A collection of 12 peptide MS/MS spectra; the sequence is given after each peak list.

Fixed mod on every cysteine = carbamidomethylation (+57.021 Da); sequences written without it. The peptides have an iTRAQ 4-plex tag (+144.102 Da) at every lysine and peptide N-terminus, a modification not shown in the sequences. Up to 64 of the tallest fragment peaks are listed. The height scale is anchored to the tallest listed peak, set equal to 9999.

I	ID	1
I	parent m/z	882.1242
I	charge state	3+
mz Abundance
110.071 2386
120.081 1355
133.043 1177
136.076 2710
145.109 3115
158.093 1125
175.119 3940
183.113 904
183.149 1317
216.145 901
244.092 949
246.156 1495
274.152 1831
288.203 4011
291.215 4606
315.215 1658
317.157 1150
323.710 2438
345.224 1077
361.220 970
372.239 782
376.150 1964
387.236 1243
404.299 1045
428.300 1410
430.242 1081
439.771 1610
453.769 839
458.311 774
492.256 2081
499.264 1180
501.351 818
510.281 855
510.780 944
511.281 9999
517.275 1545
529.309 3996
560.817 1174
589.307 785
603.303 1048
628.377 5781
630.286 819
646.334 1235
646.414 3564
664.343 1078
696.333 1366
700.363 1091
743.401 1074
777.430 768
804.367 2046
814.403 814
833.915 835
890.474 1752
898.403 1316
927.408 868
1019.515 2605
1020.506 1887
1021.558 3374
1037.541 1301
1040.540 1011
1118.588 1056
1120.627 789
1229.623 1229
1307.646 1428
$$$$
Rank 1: KTQPYDVYDQVEFDVPIGSR
Posterior probability: 98%
Labelled peaks:
120.081 → F immonium
136.076 → Y immonium
145.109 → cleaved tag
158.093 → y1-NH3
175.119 → y1
244.092 → int(DQ)
323.710 → b3^2+
372.239 → b4^2+
376.150 → int(PYD)
453.769 → b5^2+
511.281 → b6^2+
529.309 → y5
560.817 → b7^2+
628.377 → y6
646.414 → b3
743.401 → y7
890.474 → y8
1019.515 → y9
1021.558 → b6
1118.588 → y10
1120.627 → b7
1229.623 → y11-NH3

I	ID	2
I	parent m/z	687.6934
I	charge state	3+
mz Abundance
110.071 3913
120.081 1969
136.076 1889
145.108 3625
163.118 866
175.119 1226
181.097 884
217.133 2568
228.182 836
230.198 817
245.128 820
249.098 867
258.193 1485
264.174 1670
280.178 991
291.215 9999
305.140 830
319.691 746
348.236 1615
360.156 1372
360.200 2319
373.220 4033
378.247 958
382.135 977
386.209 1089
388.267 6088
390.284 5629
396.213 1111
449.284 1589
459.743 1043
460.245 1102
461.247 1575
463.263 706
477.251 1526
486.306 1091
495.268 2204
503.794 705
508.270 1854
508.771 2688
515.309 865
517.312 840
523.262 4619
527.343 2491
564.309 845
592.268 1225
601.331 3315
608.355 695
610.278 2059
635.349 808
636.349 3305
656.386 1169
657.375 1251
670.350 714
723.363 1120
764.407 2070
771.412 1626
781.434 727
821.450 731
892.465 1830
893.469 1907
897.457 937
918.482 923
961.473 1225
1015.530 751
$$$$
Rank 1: LAWVSHDSTVSVADASK
Posterior probability: 90%
Labelled peaks:
110.071 → H immonium
145.108 → cleaved tag
230.198 → a1
258.193 → b1
291.215 → y1
378.247 → y2
449.284 → y3
477.251 → b7^2+
515.309 → b3
564.309 → y4
635.349 → y5
821.450 → y7

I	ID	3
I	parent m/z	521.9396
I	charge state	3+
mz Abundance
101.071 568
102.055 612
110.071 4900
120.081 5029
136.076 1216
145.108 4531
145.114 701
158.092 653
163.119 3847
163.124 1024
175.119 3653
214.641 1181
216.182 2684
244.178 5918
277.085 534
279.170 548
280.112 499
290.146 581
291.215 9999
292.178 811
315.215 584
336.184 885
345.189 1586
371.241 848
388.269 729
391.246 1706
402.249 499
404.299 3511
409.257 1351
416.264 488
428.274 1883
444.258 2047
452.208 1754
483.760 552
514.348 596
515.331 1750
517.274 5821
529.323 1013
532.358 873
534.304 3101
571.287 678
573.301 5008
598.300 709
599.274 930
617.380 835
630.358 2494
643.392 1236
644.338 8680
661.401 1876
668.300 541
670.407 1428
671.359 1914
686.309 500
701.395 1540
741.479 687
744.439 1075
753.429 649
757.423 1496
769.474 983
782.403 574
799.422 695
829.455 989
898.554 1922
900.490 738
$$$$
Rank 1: GISDLAQHYLM[Oxidation]R
Posterior probability: 99%
Labelled peaks:
101.071 → Q immonium
110.071 → H immonium
136.076 → Y immonium
145.108 → cleaved tag
158.092 → y1-NH3
175.119 → y1
315.215 → b2
371.241 → y3-CH4SO
402.249 → b3
483.760 → b8^2+
517.274 → b4
534.304 → y4-CH4SO
598.300 → y4
630.358 → b5
671.359 → y5-CH4SO
701.395 → b6
782.403 → prec^2+
799.422 → y6-CH4SO
829.455 → b7

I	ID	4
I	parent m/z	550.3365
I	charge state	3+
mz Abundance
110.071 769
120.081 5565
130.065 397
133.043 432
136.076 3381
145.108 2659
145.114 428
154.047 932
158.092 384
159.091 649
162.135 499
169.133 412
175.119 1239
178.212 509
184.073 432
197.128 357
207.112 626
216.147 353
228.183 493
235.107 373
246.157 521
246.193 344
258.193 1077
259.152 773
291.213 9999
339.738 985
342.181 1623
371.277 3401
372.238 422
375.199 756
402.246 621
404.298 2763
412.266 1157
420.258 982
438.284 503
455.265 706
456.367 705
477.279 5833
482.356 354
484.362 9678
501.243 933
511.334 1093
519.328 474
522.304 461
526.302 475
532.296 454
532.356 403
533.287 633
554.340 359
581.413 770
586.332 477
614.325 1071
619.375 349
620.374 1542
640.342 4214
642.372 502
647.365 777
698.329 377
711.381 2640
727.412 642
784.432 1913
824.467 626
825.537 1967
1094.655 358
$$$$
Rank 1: IIIPPFLAYGEK
Posterior probability: 99%
Labelled peaks:
120.081 → F immonium
136.076 → Y immonium
145.108 → cleaved tag
207.112 → int(AY-CO)
235.107 → int(AY)
258.193 → b1
291.213 → y1
342.181 → int(PPF)
371.277 → b2
402.246 → y2-H2O
420.258 → y2
455.265 → int(IPPF)
456.367 → a3
477.279 → y3
484.362 → b3
526.302 → int(PPFLA)
581.413 → b4
640.342 → y4
711.381 → y5
824.467 → y6
825.537 → b6

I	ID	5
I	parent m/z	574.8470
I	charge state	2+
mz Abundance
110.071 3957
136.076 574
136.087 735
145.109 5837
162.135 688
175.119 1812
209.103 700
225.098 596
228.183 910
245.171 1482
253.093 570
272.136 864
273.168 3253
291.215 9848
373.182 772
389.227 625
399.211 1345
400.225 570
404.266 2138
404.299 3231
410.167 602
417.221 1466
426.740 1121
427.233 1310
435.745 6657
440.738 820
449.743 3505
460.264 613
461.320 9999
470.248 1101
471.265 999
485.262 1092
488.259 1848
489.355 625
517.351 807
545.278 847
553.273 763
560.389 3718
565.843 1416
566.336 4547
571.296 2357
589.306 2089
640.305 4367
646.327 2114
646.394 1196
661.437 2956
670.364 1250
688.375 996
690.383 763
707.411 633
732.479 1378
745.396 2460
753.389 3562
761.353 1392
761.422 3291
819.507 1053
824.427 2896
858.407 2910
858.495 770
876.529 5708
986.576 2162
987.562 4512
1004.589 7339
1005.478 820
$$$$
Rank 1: QGSATVGLK
Posterior probability: 99%
Labelled peaks:
145.109 → cleaved tag
245.171 → a1
273.168 → b1
291.215 → y1
389.227 → a3
399.211 → b3-H2O
404.299 → y2
417.221 → b3
460.264 → a4
461.320 → y3
470.248 → b4-H2O
488.259 → b4
560.389 → y4
565.843 → prec-H2O^2+
566.336 → prec-NH3^2+
571.296 → b5-H2O
589.306 → b5
661.437 → y5
670.364 → b6-H2O
688.375 → b6
732.479 → y6
745.396 → b7
819.507 → y7
876.529 → y8

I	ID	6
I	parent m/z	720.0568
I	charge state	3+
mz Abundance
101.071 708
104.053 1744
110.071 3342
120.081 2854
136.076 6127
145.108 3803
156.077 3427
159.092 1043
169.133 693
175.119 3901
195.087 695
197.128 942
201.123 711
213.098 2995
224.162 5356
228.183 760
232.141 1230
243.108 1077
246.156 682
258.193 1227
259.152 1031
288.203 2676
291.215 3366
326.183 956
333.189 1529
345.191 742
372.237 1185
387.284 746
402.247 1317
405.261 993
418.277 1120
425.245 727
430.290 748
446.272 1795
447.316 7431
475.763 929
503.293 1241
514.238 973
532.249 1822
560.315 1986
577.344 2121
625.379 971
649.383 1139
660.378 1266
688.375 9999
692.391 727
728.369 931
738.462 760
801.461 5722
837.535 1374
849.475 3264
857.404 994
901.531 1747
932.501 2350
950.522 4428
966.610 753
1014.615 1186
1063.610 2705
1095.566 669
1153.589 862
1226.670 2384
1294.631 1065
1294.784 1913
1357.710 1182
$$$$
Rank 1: STIGGQIMYLTGMVDKR
Posterior probability: 99%
Labelled peaks:
101.071 → Q immonium
104.053 → M immonium
136.076 → Y immonium
145.108 → cleaved tag
175.119 → y1
224.162 → y2^2+
232.141 → b1
243.108 → int(GGQ)
333.189 → b2
418.277 → a3
425.245 → y6^2+
430.290 → y2-NH3
446.272 → b3
447.316 → y2
475.763 → y7^2+
503.293 → b4
560.315 → b5
660.378 → a6
688.375 → b6
801.461 → b7
849.475 → y6
932.501 → b8
950.522 → y7
1063.610 → y8
1095.566 → b9
1226.670 → y9
1357.710 → y10

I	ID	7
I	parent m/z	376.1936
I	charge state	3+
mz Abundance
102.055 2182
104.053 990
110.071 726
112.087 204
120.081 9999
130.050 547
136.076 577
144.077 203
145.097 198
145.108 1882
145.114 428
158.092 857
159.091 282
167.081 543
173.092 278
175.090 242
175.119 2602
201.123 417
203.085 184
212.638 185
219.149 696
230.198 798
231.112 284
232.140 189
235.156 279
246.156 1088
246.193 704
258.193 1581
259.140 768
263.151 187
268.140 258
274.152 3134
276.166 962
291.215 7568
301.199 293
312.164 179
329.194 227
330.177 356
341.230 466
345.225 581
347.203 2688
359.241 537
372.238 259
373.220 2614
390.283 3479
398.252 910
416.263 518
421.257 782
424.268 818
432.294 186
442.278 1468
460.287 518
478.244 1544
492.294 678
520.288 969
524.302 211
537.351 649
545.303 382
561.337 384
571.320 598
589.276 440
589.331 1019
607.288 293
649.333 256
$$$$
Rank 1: EVFEMATR
Posterior probability: 99%
Labelled peaks:
102.055 → E immonium
104.053 → M immonium
112.087 → R-NH3 immonium
120.081 → F immonium
145.097 → int(AT-CO)
145.108 → cleaved tag
158.092 → y1-NH3
173.092 → int(AT)
175.090 → int(MA-CO)
175.119 → y1
203.085 → int(MA)
231.112 → y4-NH3^2+
246.156 → a1
259.140 → y2-NH3
274.152 → b1
276.166 → y2
329.194 → y3-H2O
330.177 → y3-NH3
345.225 → a2
347.203 → y3
373.220 → b2
478.244 → y4
492.294 → a3
520.288 → b3
589.276 → y5-H2O
607.288 → y5
649.333 → b4

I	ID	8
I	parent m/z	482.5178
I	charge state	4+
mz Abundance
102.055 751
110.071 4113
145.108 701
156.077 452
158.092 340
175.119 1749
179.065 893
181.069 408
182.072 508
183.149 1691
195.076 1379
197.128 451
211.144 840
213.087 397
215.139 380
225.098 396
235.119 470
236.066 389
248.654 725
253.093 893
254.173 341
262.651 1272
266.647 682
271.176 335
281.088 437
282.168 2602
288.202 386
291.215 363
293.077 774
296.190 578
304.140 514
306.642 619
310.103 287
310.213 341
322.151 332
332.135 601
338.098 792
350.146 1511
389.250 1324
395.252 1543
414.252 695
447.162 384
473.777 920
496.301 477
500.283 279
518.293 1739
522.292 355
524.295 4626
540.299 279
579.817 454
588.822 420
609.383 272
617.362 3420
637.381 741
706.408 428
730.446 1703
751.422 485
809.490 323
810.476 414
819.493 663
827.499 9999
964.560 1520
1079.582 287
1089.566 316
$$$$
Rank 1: HLEINPDHPIVETLR
Posterior probability: 99%
Labelled peaks:
102.055 → E immonium
110.071 → H immonium
145.108 → cleaved tag
158.092 → y1-NH3
175.119 → y1
183.149 → int(PI-CO)
197.128 → int(TL-H2O)
211.144 → int(PI)
213.087 → int(PD)
215.139 → int(TL)
225.098 → int(DH-CO)
235.119 → int(HP)
253.093 → int(DH)
254.173 → a1
262.651 → b3^2+
271.176 → y2-NH3
282.168 → b1
288.202 → y2
310.213 → int(PIV)
350.146 → int(PDH)
389.250 → y3
395.252 → b2
414.252 → y7^2+
473.777 → y8-H2O^2+
496.301 → a3
500.283 → y4-H2O
518.293 → y4
524.295 → b3
540.299 → y9^2+
579.817 → y10-H2O^2+
588.822 → y10^2+
609.383 → a4
617.362 → y5
637.381 → b4
730.446 → y6
751.422 → b5
809.490 → y7-H2O
810.476 → y7-NH3
827.499 → y7
964.560 → y8
1079.582 → y9

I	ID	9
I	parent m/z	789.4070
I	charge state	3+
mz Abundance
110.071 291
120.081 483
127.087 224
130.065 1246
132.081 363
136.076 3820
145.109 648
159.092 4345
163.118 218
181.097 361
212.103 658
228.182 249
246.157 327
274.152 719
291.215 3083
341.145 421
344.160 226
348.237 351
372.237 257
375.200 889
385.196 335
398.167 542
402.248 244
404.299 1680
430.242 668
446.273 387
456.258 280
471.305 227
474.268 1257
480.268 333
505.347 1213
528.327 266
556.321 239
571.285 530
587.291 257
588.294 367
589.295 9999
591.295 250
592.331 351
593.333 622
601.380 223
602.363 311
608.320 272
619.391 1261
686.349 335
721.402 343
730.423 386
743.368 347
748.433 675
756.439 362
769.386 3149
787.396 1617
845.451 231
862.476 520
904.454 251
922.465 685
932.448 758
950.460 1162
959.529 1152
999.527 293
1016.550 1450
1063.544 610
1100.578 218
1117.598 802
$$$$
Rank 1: ETVDPTYLWTGPNENTLK
Posterior probability: 99%
Labelled peaks:
136.076 → Y immonium
145.109 → cleaved tag
159.092 → W immonium
212.103 → int(PN)
246.157 → a1
274.152 → b1
291.215 → y1
341.145 → int(PNE)
375.200 → b2
398.167 → int(GPNE)
404.299 → y2
446.273 → a3
456.258 → b3-H2O
474.268 → b3
480.268 → y7^2+
505.347 → y3
571.285 → b4-H2O
589.295 → b4
601.380 → y4-H2O
602.363 → y4-NH3
619.391 → y4
686.349 → b5
730.423 → y5-H2O
748.433 → y5
769.386 → b6-H2O
787.396 → b6
845.451 → y6-NH3
862.476 → y6
922.465 → a7
932.448 → b7-H2O
950.460 → b7
959.529 → y7
999.527 → y8-NH3
1016.550 → y8
1063.544 → b8
1100.578 → y9-NH3
1117.598 → y9

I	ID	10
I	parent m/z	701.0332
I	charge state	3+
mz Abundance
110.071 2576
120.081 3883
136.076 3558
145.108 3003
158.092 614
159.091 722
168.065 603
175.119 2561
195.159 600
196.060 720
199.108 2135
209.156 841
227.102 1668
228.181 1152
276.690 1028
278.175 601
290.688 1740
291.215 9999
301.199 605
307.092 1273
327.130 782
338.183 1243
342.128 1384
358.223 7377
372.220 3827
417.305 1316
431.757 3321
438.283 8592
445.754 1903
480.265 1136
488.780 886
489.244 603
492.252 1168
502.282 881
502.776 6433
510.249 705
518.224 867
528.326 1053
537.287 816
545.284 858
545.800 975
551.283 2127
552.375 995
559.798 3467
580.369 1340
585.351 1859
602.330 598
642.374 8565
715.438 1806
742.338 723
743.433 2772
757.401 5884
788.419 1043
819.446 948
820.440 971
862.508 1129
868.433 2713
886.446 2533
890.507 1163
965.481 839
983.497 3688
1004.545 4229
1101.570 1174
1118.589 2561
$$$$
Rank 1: KYYFNNPEDGFFK
Posterior probability: 99%
Labelled peaks:
120.081 → F immonium
136.076 → Y immonium
145.108 → cleaved tag
199.108 → int(PE-CO)
209.156 → b1^2+
227.102 → int(PE)
290.688 → b2^2+
291.215 → y1
342.128 → int(PED)
372.220 → b3^2+
417.305 → b1
438.283 → y2
445.754 → b4^2+
492.252 → y7^2+
502.776 → b5^2+
551.283 → b6-NH3^2+
552.375 → a2
559.798 → b6^2+
580.369 → b2
585.351 → y3
642.374 → y4
715.438 → a3
743.433 → b3
757.401 → y5
862.508 → a4
868.433 → y6-H2O
886.446 → y6
890.507 → b4
965.481 → y7-H2O
983.497 → y7
1004.545 → b5
1101.570 → b6-NH3
1118.589 → b6

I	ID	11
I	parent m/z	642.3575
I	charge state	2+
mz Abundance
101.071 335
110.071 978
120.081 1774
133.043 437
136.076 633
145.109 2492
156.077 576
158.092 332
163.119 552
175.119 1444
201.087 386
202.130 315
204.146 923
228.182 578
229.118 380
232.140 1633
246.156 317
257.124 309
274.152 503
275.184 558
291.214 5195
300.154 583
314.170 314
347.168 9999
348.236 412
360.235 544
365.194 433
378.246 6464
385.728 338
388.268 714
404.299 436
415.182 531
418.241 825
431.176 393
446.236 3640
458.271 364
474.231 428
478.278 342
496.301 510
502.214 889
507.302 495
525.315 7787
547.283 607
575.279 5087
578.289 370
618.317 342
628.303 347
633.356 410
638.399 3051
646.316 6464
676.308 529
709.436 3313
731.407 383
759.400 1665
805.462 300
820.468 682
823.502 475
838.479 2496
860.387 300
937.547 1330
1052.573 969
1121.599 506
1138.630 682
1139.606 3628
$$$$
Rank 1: SDVEAIFSK
Posterior probability: 99%
Labelled peaks:
120.081 → F immonium
145.109 → cleaved tag
201.087 → int(EA)
204.146 → a1
229.118 → int(VE)
232.140 → b1
291.214 → y1
300.154 → int(VEA)
314.170 → int(EAI)
347.168 → b2
360.235 → y2-H2O
378.246 → y2
415.182 → int(DVEA)
418.241 → a3
446.236 → b3
507.302 → y3-H2O
525.315 → y3
547.283 → a4
575.279 → b4
618.317 → a5
628.303 → b5-H2O
633.356 → prec-H2O^2+
638.399 → y4
646.316 → b5
709.436 → y5
731.407 → a6
759.400 → b6
820.468 → y6-H2O
838.479 → y6
937.547 → y7
1052.573 → y8

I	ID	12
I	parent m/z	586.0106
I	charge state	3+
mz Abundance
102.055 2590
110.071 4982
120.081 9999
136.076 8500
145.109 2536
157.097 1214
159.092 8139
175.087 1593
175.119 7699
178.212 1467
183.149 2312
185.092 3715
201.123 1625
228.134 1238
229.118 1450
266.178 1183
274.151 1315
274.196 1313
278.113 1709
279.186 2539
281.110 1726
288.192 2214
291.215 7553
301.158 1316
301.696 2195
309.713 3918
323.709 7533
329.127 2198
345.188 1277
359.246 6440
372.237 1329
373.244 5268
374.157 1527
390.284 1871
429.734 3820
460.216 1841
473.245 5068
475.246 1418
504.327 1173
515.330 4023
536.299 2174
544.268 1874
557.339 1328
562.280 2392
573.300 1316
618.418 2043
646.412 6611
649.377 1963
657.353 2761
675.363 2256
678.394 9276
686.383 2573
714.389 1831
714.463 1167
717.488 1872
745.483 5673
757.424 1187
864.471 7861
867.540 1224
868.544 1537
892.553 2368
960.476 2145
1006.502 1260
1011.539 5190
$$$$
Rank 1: KGTAVFWYNLLR
Posterior probability: 99%
Labelled peaks:
120.081 → F immonium
136.076 → Y immonium
145.109 → cleaved tag
159.092 → W immonium
175.119 → y1
228.134 → int(NL)
278.113 → int(YN)
279.186 → b3-H2O^2+
288.192 → b3^2+
323.709 → b4^2+
373.244 → b5^2+
515.330 → y4
618.418 → a4
646.412 → b4
678.394 → y5
717.488 → a5
745.483 → b5
864.471 → y6
892.553 → b6
1011.539 → y7

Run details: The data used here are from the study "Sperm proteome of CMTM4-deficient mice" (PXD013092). Sample organism: Mus musculus. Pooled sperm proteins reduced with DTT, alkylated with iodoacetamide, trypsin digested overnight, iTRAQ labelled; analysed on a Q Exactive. Sample conditions: material: sperm; itraq mix: Cmtm4 knockout and wild type. Proteolytic enzyme: trypsin. Spectra from Q Exactive.